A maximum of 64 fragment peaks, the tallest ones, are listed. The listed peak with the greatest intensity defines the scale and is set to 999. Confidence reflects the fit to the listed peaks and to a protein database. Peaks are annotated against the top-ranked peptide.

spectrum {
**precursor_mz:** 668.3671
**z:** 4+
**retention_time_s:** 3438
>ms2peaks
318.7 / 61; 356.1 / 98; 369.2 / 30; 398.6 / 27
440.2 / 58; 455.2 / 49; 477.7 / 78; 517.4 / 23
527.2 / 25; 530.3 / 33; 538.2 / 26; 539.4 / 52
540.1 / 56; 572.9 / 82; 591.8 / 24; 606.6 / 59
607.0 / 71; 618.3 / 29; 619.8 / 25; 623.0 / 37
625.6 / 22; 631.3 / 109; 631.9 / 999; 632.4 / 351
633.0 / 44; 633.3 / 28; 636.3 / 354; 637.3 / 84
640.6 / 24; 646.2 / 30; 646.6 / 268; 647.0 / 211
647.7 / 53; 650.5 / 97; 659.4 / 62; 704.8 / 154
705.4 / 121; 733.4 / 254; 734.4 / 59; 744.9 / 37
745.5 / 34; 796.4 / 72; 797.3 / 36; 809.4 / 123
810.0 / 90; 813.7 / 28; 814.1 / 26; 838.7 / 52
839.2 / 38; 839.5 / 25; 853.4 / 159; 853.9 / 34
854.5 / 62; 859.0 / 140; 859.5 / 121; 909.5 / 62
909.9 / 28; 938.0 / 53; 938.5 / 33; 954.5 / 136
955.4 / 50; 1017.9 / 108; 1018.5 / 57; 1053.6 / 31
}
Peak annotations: 369.2 y3 +HGR | 440.2 y4 +A | 539.4 y5 +V | 636.3 y6 +P | 796.4 y7 +C[+57.0215] | 853.4 y8 +G | 954.5 y9 +T | 477.7 y9^2 | 1053.6 y10 +V | 527.2 y10^2 | 591.8 y11^2 +E | 704.8 y13^2 +PE | 646.6 y15^3 +PK[+304.2071] | 517.4 b2 +[+304.2071]-IV | 733.4 b4 +TD | 631.9 b6^2 +PK[+304.2071] | 809.4 b9^2 +PEE | 859.0 b10^2 +V | 909.5 b11^2 +T | 1017.9 b13^2 or y16-H2O^2 | 637.3 y6+i | 734.4 b4+i | 797.3 y7+i | 955.4 y9+i
ID: [+304.2071]-IVTDPK[+304.2071]PEEVTGC[+57.0215]PVAHGR (99%)
Modified residues: a TMTpro tag on the N-terminus, a TMTpro tag on K6 and carbamidomethylation on C13 | Chemical formula: C104[13C]14H194N28[15N]4O35S | Theoretical neutral mass: 2669.4456 Da | Precursor mass error: -2.4 ppm | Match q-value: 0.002 | Protein: Catalase-peroxidase (katG, A0A291Q0V3) | Protein's organism: Streptomyces formicae | Observed mass: 2669.439 Da | Residues the ladder does not order: I1-V2, T3-D4, P5-K6, P7-E8, H17-R19

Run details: Species: Streptomyces formicae. Experimental condition: material: whole-cell biomass; medium: SFM agar; time: 5 days growth. For digestion, trypsin was used. Run on Orbitrap Eclipse, fragmented with CID. Fragment tolerance: 0.5 m/z.